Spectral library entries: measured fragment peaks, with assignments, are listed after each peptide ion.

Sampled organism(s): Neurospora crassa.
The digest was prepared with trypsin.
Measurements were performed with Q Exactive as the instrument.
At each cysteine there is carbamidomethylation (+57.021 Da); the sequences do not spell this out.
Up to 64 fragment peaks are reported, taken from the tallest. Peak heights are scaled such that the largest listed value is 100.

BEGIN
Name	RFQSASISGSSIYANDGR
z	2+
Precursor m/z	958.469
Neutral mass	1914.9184
100.051[1]
112.088[7] imm R-NH3
115.087[2]
129.103[2]
136.076[8] imm Y
157.109[7] y1-H2O
158.093[11] y1-NH3
172.109[2]
175.120[12] y1
215.115[8] y2-NH3
230.079[2] internal ND
232.141[100] y2
244.146[2]
259.154[9]
287.152[6] b2-NH3
301.115[2] internal AND
304.177[1] b2
330.142[5] y3-NH3
347.169[4] y3
444.187[5] y4-NH3
464.182[2]
474.250[2]
532.251[2] y5
545.285[2]
590.304[2] b5
660.309[3] b6-NH3
677.341[2] b6
695.315[2] y6
762.426[3] a7
790.416[8] b7
877.456[3] b8
895.428[2] y8
934.473[3] b9
934.947[2]
940.952[7]
941.932[4]
943.473[8]
949.469[17] precursor-H2O++
949.956[63] precursor-NH3++
951.441[4]
1039.484[2] y10
1080.539[2] a11
1090.534[2] b11-H2O
1091.524[2] b11-NH3
1108.534[7] b11
1126.513[9] y11
1193.631[9] a12
1221.621[8] b12
1238.757[1]
1239.594[2] y12
1326.615[4] y13
1356.684[2] a13
1384.677[2] b13
1386.702[1]
1397.667[2] y14
1455.703[5] b14
1484.699[6] y15
1595.799[3]
1596.707[2]
1612.765[5] y16
1667.761[8] b16-NH3
1684.801[30] b16
1741.829[2] b17
1759.811[7] y17
END
Reliability: 99%

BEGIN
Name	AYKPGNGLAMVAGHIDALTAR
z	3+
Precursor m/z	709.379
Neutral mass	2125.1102
104.053[3] imm M
110.072[14] imm H
120.081[5]
129.103[100]
136.076[14] imm Y
155.082[5]
159.092[5]
173.129[4]
175.120[9] y1
183.150[19]
184.073[3]
201.124[3]
207.113[12] a2
211.145[5]
244.110[4]
269.125[4] internal PGN
292.166[7]
326.144[5] internal PGNG
326.173[5]
347.203[3] y3
394.211[6]
411.236[9]
422.205[4]
439.231[3] internal PGNGL
448.751[3] y8++
465.246[3]
477.261[3] y9++
493.241[7]
494.238[3]
510.268[4] internal PGNGLA
512.782[3] y10++
531.327[19] y5
534.286[4]
597.284[3]
598.283[3]
608.787[3]
624.277[4]
641.311[4]
646.354[15] y6
696.344[3]
697.353[5]
759.440[12] y7
760.434[3]
761.345[3]
762.345[3]
826.385[3]
827.393[4]
882.464[5] y18++
891.383[3]
896.504[5] y8
940.411[5]
941.421[9]
942.420[9]
953.519[14] y9
1005.414[5]
1006.409[8]
1024.556[22] y10
1054.503[3]
1055.506[4]
1119.506[4]
1123.622[11] y11
1152.544[3]
1254.661[9] y12
1325.698[10] y13
END
Reliability: 99%

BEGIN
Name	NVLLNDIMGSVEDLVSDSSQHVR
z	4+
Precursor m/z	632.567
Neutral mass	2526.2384
104.054[38] imm M
110.072[8] imm H
120.081[21]
123.081[51]
129.103[19]
141.103[16]
147.113[7]
157.134[9]
159.092[57]
159.113[18] internal SV-CO
169.098[16] internal SV-H2O
175.119[27] y1
184.074[19]
185.166[9]
186.124[78] a2
187.088[11]
187.108[13] internal SV
199.181[23] internal LL-CO
200.141[9] internal LN-CO
201.124[48] internal DI-CO
214.119[42] b2
216.098[12] internal SQ
226.120[21] internal GSV-H2O
227.176[15] internal LL
228.135[9] internal LN
229.119[40] internal DI
230.078[12] internal ND
244.130[8] internal GSV
245.078[15] internal ED
258.091[9]
274.188[11] y2
300.156[33]
327.204[43] b3
331.142[10]
343.162[25] internal LND
344.144[10] internal VED
358.163[10] internal EDL
411.243[13] y3
413.244[8]
439.220[8]
440.287[12] b4
456.247[29] internal LLND
457.243[8]
458.215[13] y8++
507.753[8] y9++
570.304[14]
626.333[9] y5
641.346[10]
652.330[10] b6-NH3
669.358[19] b6
713.371[38] y6
714.383[12]
742.394[14]
813.426[18]
828.399[26] y7
897.416[7] y8-H2O
915.431[100] y8
983.527[9]
1014.499[45] y9
1084.569[7]
1122.625[10]
1127.589[12] y10
1142.703[11]
1242.618[13] y11
END
Reliability: 99%

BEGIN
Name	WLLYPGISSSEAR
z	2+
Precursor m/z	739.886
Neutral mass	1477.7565
101.072[8]
110.072[34]
112.088[11] imm R-NH3
120.081[90]
129.103[43]
130.066[13]
130.087[10]
136.076[40] imm Y
147.113[14]
149.071[7]
155.082[8]
158.092[10] y1-NH3
159.092[30] imm W
171.113[10]
173.129[16]
175.120[54] y1
183.149[8]
184.074[39]
185.092[27]
199.108[9]
199.181[10]
200.143[10]
201.124[16]
203.104[8]
211.145[8]
219.150[49]
228.135[7]
232.141[50]
243.134[7]
246.157[10] y2
247.145[45]
249.160[8]
255.149[20]
266.150[11]
268.166[7] internal PGI
272.176[55] a2
275.151[10]
284.163[17]
300.171[62] b2
327.204[8]
330.183[13]
348.195[10]
355.199[8] internal PGIS
402.245[8]
413.213[20]
413.259[7] b3
428.287[11]
431.230[19] internal LYPG
466.240[7]
636.295[12] y6
646.354[24]
722.328[14]
743.365[7]
806.405[8] y8
883.426[10]
886.446[8]
903.456[67] y9
913.454[10]
926.437[7]
931.466[100]
1030.537[8]
1066.521[10] y10
1179.600[10] y11
1232.631[8]
END
Reliability: 99%